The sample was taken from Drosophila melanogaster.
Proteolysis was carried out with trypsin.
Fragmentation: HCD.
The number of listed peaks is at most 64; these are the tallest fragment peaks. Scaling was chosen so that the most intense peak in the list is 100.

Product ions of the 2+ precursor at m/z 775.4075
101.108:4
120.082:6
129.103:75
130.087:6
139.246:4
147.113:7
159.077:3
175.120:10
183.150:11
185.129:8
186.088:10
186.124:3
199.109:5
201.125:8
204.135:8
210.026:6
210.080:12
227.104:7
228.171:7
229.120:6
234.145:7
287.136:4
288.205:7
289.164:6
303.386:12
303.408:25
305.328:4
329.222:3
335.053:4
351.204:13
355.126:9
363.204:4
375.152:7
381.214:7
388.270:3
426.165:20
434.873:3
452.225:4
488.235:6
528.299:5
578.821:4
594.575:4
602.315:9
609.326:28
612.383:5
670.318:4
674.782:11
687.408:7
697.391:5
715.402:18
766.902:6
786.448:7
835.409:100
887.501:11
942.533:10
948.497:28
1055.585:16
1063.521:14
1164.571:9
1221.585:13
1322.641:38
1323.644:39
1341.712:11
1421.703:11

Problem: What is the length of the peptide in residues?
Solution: It has 15 residues.

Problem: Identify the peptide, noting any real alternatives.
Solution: KVTGTDIPSAQYGGR - 99%

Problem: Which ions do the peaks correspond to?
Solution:
- y1, 175.120
- y3, 289.164
- y4, 452.225
- y8, 835.409
- y9, 948.497
- y10, 1063.521
- y11, 1164.571
- y12, 1221.585
- y13, 1322.641
- y14, 1421.703
- b2, 228.171
- b3, 329.222
- b6, 602.315
- b7, 715.402
- b7-H2O, 697.391
- a1, 101.108
- a7, 687.408
- precursor-NH3++, 766.902
- SAQ internal, 287.136
- TGTD internal, 375.152
- y13 13C, 1323.644

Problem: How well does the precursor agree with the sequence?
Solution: The m/z calculates to 775.4021, so the error is +7.0 ppm.

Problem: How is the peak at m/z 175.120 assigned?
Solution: The signal at m/z 175.120 is annotated y1: the last residue (R), charge 1+.

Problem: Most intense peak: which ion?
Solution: At m/z 835.409: y8, corresponding to the last 8 residues (PSAQYGGR), charge 1+.